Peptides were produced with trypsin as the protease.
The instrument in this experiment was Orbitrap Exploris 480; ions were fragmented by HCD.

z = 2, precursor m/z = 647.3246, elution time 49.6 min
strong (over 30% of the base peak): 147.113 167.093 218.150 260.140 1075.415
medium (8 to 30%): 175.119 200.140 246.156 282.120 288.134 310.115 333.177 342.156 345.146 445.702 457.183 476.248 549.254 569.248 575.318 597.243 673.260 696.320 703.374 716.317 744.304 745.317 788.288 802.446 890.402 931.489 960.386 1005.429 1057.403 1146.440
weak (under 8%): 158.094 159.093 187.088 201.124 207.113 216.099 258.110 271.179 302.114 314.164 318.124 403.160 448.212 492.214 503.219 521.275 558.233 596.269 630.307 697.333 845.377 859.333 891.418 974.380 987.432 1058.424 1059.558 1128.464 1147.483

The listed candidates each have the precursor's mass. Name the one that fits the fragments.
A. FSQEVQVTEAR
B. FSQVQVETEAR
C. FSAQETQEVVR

Option A.

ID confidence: 99%
Identified fragments: 158.094 y1-NH3; 175.119 y1; 207.113 a2; 246.156 y2; 476.248 y4; 492.214 b4; 521.275 y9-H2O++; 575.318 y5; 703.374 y6; 802.446 y7; 931.489 y8; 1059.558 y9